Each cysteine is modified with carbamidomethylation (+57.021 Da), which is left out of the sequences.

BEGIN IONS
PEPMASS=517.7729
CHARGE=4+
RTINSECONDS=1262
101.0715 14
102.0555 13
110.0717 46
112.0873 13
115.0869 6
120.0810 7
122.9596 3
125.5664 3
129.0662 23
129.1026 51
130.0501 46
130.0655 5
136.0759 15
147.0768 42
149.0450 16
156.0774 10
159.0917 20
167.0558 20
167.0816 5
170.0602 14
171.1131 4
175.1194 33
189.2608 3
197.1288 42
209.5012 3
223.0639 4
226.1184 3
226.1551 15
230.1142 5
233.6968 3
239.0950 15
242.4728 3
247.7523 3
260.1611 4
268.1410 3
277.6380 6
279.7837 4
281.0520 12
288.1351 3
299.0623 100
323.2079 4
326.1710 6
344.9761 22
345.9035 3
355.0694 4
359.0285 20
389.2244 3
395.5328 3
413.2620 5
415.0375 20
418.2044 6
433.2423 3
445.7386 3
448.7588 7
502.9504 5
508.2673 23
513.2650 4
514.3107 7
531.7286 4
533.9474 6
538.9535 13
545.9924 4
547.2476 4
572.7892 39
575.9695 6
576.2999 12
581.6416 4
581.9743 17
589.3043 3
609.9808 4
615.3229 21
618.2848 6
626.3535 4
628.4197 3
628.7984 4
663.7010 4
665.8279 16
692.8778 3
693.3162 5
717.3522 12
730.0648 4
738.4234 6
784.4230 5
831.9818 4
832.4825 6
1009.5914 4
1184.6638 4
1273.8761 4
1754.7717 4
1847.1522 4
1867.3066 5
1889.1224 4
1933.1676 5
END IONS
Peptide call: [-17.0265]-QITQRKWEAARVAEQDR
Estimated probability: 99%
Matched intensity: 30%
Bonds covered: 11 of 16
Peak assignments: imm(Q) (101.0715) | imm(E) (102.0555) | imm(R-NH3) (112.0873) | imm(W) (159.0917) | y1 (175.1194) | a2 (197.1288) | b3 (326.1710) | internal QRK (413.2620) | y3 (418.2044) | y9(2+) (508.2673) | parent-H2O(4+) (513.2650) | internal TQRK (514.3107) | y13(3+) (538.9535) | y4 (547.2476) | y10(2+) (572.7892) | y14(3+) (581.6416) | b10-H2O(2+) (589.3043) | y15(3+) (615.3229) | y5 (618.2848) | y11(2+) (665.8279) | y6 (717.3522) | b6 (738.4234)

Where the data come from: Source organism: Homo sapiens. Conditions of this sample: strain: EBV-transformed B-lymphoblastoid cell line; material: cells; medium: RPMI with 10% fetal calf serum; extract: HLA-DQ bound peptides, anti-DQ affinity purification and acid elution; method: nano-LC C18, Q Exactive data-dependent acquisition, positive mode. Fragmentation was carried out by HCD.